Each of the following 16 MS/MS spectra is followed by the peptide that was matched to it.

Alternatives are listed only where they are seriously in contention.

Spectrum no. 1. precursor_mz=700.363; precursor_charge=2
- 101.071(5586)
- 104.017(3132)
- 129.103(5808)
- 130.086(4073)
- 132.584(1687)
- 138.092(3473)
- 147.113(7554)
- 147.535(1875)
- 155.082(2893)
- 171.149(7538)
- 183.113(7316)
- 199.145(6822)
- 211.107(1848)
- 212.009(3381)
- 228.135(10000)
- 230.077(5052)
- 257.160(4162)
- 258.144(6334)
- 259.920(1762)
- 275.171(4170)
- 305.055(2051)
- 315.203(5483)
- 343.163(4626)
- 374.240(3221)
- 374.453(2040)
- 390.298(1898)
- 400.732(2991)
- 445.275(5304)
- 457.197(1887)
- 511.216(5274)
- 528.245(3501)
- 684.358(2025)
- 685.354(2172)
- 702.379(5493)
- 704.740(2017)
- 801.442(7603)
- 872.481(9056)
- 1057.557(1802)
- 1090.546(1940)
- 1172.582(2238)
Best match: LNDNAAVQEAVQK
Estimated probability: 99%
Other possibilities: none in contention
Elemental formula: C58H98N18O22 | Cleavages seen: 10 of 12 | Species: Bacillus subtilis | Stretches of unproven order: L1-N2, Q8-E9
Ion assignments: y1 at 147.113 | y2 at 275.171 | y3 at 374.240 | y4 at 445.275 | y6 at 702.379 | y7 at 801.442 | y8 at 872.481 | y10 at 1057.557 | y11 at 1172.582 | b2 at 228.135 | b3 at 343.163 | b4 at 457.197 | b5 at 528.245 | y1-H2O at 129.103 | y1-NH3 at 130.086 | y2-H2O at 257.160 | y2-NH3 at 258.144 | y6-H2O at 684.358 | y6-NH3 at 685.354 | b2-NH3 at 211.107 | b5-NH3 at 511.216 | int. ND at 230.077 | imm Q at 101.071

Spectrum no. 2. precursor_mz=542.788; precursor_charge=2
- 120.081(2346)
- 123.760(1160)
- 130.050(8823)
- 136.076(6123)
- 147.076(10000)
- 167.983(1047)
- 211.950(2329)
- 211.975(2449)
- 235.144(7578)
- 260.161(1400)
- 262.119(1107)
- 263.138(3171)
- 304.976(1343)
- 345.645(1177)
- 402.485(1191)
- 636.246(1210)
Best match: VYITSFNLQ
Estimated probability: 90%
Other possibilities: none in contention
Elemental formula: C51H77N11O15 | Cleavages seen: 3 of 8 | Species: Bacillus subtilis | Stretches of unproven order: V1-Y2, I3-N7
Ion assignments: y1 at 147.076 | y2 at 260.161 | b2 at 263.138 | y1-NH3 at 130.050 | a2 at 235.144 | int. FN at 262.119 | imm F at 120.081 | imm Y at 136.076

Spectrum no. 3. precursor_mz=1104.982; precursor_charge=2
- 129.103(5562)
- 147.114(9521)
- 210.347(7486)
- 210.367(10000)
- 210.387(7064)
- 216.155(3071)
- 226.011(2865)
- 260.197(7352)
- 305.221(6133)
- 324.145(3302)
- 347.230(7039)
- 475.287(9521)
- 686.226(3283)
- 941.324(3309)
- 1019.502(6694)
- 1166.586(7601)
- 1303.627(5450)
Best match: DNNNFDWHFSNDLDQSLK
Estimated probability: 90%
Other possibilities: none in contention
Elemental formula: C96H133N27O34 | Cleavages seen: 7 of 17 | Species: Bacillus subtilis | Stretches of unproven order: D1-W7, S10-D14
Ion assignments: y1 at 147.114 | y2 at 260.197 | y3 at 347.230 | y4 at 475.287 | y9 at 1019.502 | y10 at 1166.586 | y11 at 1303.627 | y1-H2O at 129.103 | int. WH at 324.145

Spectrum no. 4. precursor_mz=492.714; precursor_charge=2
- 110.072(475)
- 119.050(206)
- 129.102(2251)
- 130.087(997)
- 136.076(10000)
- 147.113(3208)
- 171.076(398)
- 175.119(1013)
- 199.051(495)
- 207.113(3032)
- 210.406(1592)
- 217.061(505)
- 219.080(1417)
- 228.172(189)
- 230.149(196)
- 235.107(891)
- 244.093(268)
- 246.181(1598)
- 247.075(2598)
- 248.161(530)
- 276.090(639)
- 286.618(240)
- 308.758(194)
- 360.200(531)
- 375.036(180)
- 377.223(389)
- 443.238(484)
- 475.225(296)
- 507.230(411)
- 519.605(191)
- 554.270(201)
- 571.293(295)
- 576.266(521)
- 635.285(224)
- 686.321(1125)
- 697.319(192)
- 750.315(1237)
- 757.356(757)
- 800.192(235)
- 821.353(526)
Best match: YADQM[Oxidation]GQR
Estimated probability: 99%
Other possibilities: none in contention
Elemental formula: C39H61N13O15S | Cleavages seen: 6 of 7 | Stretches of unproven order: G6-Q7
Ion assignments: y1 at 175.119 | y3 at 360.200 | y4 at 507.230 | y5 at 635.285 | y6 at 750.315 | y7 at 821.353 | b2 at 235.107 | y5-CH4SO at 571.293 | y6-CH4SO at 686.321 | y7-CH4SO at 757.356 | a2 at 207.113 | int. DQ at 244.093 | imm Y at 136.076

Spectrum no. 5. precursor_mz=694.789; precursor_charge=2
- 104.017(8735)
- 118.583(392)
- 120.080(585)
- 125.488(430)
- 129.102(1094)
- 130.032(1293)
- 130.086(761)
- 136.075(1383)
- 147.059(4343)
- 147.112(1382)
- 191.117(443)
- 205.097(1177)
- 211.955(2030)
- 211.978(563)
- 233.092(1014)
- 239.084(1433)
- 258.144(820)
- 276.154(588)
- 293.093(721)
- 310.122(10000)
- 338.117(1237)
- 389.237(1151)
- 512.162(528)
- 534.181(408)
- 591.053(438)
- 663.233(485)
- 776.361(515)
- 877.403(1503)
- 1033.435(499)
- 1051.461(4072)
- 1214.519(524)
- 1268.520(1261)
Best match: C[+71.0371]YC[+71.0371]TEEELEK
Estimated probability: 90%
Other possibilities: none in contention
Species: Bacillus subtilis
Ion assignments: y1 at 147.112 | y2 at 276.154 | y3 at 389.237 | y6 at 776.361 | y7 at 877.403 | y8 at 1051.461 | y9 at 1214.519 | b2 at 338.117 | b3 at 512.162 | y1-H2O at 129.102 | y1-NH3 at 130.086 | y2-H2O at 258.144 | y8-H2O at 1033.435 | a1 at 147.059 | a2 at 310.122 | int. C[+71.0371]TEE at 534.181 | imm Y at 136.075

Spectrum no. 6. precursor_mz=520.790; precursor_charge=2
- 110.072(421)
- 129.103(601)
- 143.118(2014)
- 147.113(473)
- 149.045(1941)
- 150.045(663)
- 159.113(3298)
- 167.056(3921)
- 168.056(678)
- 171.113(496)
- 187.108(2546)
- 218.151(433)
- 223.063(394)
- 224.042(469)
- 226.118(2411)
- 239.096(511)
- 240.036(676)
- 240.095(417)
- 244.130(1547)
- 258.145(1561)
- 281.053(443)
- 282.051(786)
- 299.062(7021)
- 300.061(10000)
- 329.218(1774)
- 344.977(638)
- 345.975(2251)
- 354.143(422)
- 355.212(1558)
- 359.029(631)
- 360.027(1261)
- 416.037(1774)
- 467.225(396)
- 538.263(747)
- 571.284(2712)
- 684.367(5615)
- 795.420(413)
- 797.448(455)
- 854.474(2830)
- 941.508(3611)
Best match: VSGILSEHAK
Estimated probability: 99%
Other possibilities: none in contention
Elemental formula: C45H77N13O15 | Cleavages seen: 8 of 9 | Species: Bacillus subtilis | Stretches of unproven order: S6-E7
Ion assignments: y1 at 147.113 | y2 at 218.151 | y3 at 355.212 | y5 at 571.284 | y6 at 684.367 | y7 at 797.448 | y8 at 854.474 | y9 at 941.508 | b2 at 187.108 | b3 at 244.130 | y1-H2O at 129.103 | y4-NH3 at 467.225 | b3-H2O at 226.118 | a2 at 159.113 | int. SGI at 258.145 | int. SEH at 354.143 | imm H at 110.072

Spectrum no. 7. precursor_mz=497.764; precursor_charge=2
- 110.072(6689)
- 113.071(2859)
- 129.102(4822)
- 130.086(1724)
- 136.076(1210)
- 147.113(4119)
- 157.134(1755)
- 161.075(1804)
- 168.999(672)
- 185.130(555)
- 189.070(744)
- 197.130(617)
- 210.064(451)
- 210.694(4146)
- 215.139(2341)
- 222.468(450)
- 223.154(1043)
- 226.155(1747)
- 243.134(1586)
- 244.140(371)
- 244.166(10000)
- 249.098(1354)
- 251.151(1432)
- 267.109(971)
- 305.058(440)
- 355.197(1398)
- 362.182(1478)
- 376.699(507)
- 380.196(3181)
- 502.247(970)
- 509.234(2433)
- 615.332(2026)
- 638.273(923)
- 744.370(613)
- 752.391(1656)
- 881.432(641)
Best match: IEHIEEPK
Estimated probability: 99%
Other possibilities: none in contention
Elemental formula: C44H71N11O15 | Cleavages seen: 6 of 7 | Species: Bacillus subtilis | Stretches of unproven order: none
Ion assignments: y1 at 147.113 | y2 at 244.166 | y4 at 502.247 | y5 at 615.332 | y6 at 752.391 | y6^2 at 376.699 | y7 at 881.432 | b2 at 243.134 | b3 at 380.196 | y1-H2O at 129.102 | y1-NH3 at 130.086 | y2-H2O at 226.155 | y3-H2O at 355.197 | b3-H2O at 362.182 | a2 at 215.139 | int. HI-CO at 223.154 | int. EH-H2O at 249.098 | int. HI at 251.151 | int. EH at 267.109 | int. EHIE at 509.234 | imm H at 110.072

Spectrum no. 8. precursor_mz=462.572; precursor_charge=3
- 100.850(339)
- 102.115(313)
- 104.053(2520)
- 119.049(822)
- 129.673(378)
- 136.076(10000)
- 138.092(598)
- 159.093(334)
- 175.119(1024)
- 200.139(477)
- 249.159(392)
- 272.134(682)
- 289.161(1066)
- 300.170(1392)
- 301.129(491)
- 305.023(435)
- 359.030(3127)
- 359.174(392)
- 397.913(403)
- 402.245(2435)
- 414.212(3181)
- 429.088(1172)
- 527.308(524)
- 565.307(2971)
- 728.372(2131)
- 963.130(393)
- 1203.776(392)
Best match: IWNIMYYLNR
Estimated probability: 99%
Other possibilities: none in contention
Elemental formula: C66H96N16O15S | Cleavages seen: 7 of 9 | Species: Bacillus subtilis | Stretches of unproven order: I1-W2, I4-M5
Ion assignments: y1 at 175.119 | y2 at 289.161 | y3 at 402.245 | y4 at 565.307 | y5 at 728.372 | b2 at 300.170 | b3 at 414.212 | y2-NH3 at 272.134 | int. WN at 301.129 | int. NIM at 359.174 | imm M at 104.053 | imm Y at 136.076 | imm W at 159.093

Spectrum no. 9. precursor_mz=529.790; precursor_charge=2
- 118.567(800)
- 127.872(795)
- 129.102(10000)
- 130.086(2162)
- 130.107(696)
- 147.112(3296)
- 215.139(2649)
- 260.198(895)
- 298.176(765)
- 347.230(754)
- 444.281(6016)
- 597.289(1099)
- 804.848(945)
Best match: EIKEDPSLK
Estimated probability: 99%
Other possibilities: none in contention
Elemental formula: C46H79N11O17 | Cleavages seen: 4 of 8 | Species: Bacillus subtilis | Stretches of unproven order: E1-D5
Ion assignments: y1 at 147.112 | y2 at 260.198 | y3 at 347.230 | y4 at 444.281 | y1-H2O at 129.102 | y1-NH3 at 130.086 | b5-H2O at 597.289 | a2 at 215.139 | int. PSL at 298.176 | y1-H2O isotope at 130.107

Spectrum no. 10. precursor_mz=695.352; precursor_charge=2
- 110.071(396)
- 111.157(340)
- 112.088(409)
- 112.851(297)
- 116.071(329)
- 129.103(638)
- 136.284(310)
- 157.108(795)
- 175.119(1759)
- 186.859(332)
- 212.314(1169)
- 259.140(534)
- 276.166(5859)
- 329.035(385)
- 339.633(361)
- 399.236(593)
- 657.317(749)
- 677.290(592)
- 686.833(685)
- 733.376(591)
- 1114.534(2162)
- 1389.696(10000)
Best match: RIEEETNLETR
Estimated probability: 90%
Other possibilities: none in contention
Elemental formula: C56H96N18O23 | Cleavages seen: 4 of 10 | Species: Bacillus subtilis | Stretches of unproven order: R1-E3, T6-E9
Ion assignments: y1 at 175.119 | y2 at 276.166 | y6 at 733.376 | b3 at 399.236 | b5 at 657.317 | b9 at 1114.534 | y1-H2O at 157.108 | y2-NH3 at 259.140 | precursor-NH3^2 at 686.833 | precursor at 1389.696 | imm R-NH3 at 112.088

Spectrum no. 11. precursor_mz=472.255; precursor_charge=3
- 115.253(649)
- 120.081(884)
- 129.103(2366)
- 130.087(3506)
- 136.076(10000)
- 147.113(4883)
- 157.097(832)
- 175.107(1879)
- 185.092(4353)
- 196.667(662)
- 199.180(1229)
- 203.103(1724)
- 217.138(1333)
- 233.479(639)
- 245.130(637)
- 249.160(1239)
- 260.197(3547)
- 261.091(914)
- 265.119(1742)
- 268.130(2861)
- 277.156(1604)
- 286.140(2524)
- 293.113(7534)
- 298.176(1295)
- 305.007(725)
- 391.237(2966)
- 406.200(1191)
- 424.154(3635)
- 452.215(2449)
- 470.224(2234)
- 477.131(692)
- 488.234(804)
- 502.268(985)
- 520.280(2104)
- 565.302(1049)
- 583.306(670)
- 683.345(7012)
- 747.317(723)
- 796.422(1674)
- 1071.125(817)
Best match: TTTTTLIYEMLK
Estimated probability: 99%
Other possibilities: none in contention
Elemental formula: C63H107N13O21S | Cleavages seen: 7 of 11 | Species: Bacillus subtilis | Stretches of unproven order: T3-L6
Ion assignments: y1 at 147.113 | y2 at 260.197 | y3 at 391.237 | y4 at 520.280 | y5 at 683.345 | y6 at 796.422 | b2 at 203.103 | y1-H2O at 129.103 | y1-NH3 at 130.087 | y4-H2O at 502.268 | b2-H2O at 185.092 | b3-H2O at 286.140 | b5-H2O at 488.234 | a2 at 175.107 | int. ML-CO at 217.138 | int. ML at 245.130 | int. IY-CO at 249.160 | int. EM at 261.091 | int. YE-CO at 265.119 | int. IY at 277.156 | int. YE at 293.113 | int. IYE at 406.200 | int. YEM at 424.154 | imm Y at 136.076

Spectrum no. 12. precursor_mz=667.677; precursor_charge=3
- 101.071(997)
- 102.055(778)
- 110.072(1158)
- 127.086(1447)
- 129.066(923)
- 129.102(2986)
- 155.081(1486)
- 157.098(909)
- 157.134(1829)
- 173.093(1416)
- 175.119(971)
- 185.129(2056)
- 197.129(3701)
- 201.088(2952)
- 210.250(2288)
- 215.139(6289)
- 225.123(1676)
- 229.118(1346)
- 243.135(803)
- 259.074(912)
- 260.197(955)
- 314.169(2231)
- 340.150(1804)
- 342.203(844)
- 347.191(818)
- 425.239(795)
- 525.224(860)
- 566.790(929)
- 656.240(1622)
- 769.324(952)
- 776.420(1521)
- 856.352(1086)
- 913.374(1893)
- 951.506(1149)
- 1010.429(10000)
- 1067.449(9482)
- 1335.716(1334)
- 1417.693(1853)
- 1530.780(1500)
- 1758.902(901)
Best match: EIDILAEEHYAKLEAEK
Estimated probability: 90%
Other possibilities: none in contention
Elemental formula: C89H141N21O31 | Cleavages seen: 5 of 16 | Species: Bacillus subtilis | Stretches of unproven order: E1-I2, D3-I4, A6-H9, Y10-E14, A15-K17
Ion assignments: y3 at 347.191 | y8 at 951.506 | y12 at 1417.693 | y13 at 1530.780 | y15 at 1758.902 | b2 at 243.135 | y1-H2O at 129.102 | b2-H2O at 225.123 | b3-H2O at 340.150 | a1 at 102.055 | a2 at 215.139 | int. LAE at 314.169 | int. IDI at 342.203 | imm H at 110.072

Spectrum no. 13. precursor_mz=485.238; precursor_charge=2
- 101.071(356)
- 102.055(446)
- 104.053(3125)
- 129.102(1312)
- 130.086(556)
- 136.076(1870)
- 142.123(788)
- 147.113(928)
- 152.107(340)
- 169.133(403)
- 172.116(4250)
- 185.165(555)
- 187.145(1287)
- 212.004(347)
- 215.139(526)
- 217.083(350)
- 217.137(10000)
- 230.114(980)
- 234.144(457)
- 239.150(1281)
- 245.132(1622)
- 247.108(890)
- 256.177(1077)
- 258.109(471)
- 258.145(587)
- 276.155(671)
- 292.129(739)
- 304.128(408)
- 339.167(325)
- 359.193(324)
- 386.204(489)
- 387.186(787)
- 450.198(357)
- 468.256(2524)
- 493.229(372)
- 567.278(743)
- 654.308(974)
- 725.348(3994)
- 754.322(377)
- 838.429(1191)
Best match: MLASYQEK
Estimated probability: 99%
Other possibilities: none in contention
Elemental formula: C42H68N10O14S | Cleavages seen: 6 of 7 | Species: Bacillus subtilis | Stretches of unproven order: Y5-Q6
Ion assignments: y1 at 147.113 | y2 at 276.155 | y4 at 567.278 | y5 at 654.308 | y6 at 725.348 | y7 at 838.429 | b2 at 245.132 | y1-H2O at 129.102 | y1-NH3 at 130.086 | y2-H2O at 258.145 | y3-H2O at 386.204 | y3-NH3 at 387.186 | a2 at 217.137 | int. QE-CO at 230.114 | int. QE at 258.109 | int. YQ at 292.129 | int. ASYQ at 450.198 | imm Q at 101.071 | imm E at 102.055 | imm M at 104.053 | imm Y at 136.076

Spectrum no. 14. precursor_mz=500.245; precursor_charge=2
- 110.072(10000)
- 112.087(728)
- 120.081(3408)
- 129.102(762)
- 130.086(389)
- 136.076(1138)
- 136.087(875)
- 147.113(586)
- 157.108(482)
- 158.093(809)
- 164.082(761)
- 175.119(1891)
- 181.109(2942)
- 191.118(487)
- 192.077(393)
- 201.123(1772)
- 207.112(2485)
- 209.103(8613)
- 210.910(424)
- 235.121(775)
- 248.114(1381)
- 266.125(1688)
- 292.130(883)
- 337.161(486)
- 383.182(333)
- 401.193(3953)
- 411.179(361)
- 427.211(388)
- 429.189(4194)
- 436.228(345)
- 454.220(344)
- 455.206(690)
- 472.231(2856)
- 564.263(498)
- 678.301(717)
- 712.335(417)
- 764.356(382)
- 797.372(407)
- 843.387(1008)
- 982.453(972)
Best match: RMFENFR
Estimated probability: 90%
Other possibilities: none in contention
Elemental formula: C44H66N14O11S | Cleavages seen: 5 of 6 | Species: Bacillus subtilis | Stretches of unproven order: F3-E4
Ion assignments: y1 at 175.119 | y3 at 436.228 | y5 at 712.335 | y6 at 843.387 | b4 at 564.263 | b5 at 678.301 | y1-H2O at 157.108 | y1-NH3 at 158.093 | imm R-NH3 at 112.087 | imm F at 120.081

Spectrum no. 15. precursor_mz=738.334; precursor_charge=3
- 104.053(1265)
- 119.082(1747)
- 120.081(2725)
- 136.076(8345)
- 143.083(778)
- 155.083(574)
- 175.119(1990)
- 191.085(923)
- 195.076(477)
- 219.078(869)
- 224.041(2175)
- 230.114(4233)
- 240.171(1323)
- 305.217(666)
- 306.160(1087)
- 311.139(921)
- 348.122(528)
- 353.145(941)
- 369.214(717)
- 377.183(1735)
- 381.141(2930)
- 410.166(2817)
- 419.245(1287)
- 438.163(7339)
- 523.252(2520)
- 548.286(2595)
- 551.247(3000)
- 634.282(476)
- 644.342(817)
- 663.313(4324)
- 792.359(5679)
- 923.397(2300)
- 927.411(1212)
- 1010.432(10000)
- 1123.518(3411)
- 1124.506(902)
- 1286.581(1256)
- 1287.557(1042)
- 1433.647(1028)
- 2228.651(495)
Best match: [Gln->pyro-Glu]-QGDPGITQFYLSMEDELMR
Estimated probability: 99%
Other possibilities: none in contention
Elemental formula: C96H145N23O33S2 | Cleavages seen: 14 of 18 | Species: Bacillus subtilis | Stretches of unproven order: Q1-P4, T7-Q8
Ion assignments: y1 at 175.119 | y2 at 306.160 | y3 at 419.245 | y4 at 548.286 | y5 at 663.313 | y6 at 792.359 | y7 at 923.397 | y8 at 1010.432 | y9 at 1123.518 | y10 at 1286.581 | y11 at 1433.647 | b4 at 381.141 | b5 at 438.163 | b6 at 551.247 | b7-H2O at 634.282 | a4 at 353.145 | a5 at 410.166 | a6 at 523.252 | int. PG at 155.083 | int. SM-CO at 191.085 | int. SM at 219.078 | int. TQ at 230.114 | int. FY at 311.139 | int. SME at 348.122 | int. PGIT at 369.214 | int. TQF at 377.183 | int. PGITQF at 644.342 | imm M at 104.053 | imm F at 120.081 | imm Y at 136.076

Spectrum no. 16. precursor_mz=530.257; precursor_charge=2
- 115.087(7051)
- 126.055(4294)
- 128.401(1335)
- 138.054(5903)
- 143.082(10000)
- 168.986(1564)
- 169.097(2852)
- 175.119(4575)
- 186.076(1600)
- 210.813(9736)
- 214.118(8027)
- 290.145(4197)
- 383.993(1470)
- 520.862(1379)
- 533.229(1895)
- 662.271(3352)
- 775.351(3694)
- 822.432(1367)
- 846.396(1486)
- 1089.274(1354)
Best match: AAAALEQDDR
Estimated probability: 99%
Other possibilities: none in contention
Elemental formula: C42H70N14O18 | Cleavages seen: 7 of 9 | Species: Bacillus subtilis | Stretches of unproven order: Q7-D8
Ion assignments: y1 at 175.119 | y2 at 290.145 | y4 at 533.229 | y5 at 662.271 | y6 at 775.351 | y7 at 846.396 | b2 at 143.082 | b3 at 214.118 | a2 at 115.087

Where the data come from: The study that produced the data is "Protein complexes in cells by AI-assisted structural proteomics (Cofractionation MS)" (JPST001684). The sample was sourced from Bacillus subtilis subsp. subtilis str. 168. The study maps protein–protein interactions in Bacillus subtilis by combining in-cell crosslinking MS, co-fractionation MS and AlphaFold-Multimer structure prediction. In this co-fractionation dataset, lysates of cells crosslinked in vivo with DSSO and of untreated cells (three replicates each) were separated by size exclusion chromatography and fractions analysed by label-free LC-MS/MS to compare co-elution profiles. The proteins had been digested by trypsin. MS/MS acquired on Q Exactive.